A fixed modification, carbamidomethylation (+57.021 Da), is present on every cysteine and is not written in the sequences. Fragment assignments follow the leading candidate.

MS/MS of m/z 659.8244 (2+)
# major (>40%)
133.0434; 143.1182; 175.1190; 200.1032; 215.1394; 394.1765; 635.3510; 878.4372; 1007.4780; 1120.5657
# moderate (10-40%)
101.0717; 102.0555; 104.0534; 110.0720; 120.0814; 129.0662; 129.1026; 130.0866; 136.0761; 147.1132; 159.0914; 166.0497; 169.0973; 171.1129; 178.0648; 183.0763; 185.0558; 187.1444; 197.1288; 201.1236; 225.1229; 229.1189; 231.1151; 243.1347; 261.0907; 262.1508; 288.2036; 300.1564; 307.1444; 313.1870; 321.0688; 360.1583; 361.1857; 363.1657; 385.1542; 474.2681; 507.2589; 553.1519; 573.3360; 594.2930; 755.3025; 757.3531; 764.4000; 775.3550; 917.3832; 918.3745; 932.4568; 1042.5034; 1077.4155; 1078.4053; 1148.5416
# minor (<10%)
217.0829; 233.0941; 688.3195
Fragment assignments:
175.1190	y1+
361.1857	y3+
474.2681	y4+
573.3360	y5+
932.4568	y8+
1148.5416	y10+
171.1129	b2+
143.1182	a2+
102.0555	Imm-E
104.0534	Imm-M
Putative peptide: AVSENNMVLADR, 90%
PTMs: none
Share of listed intensity explained: 15%
Bonds covered: 6 of 11

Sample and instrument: The peptides result from digestion with trypsin. MS/MS fragmentation: HCD.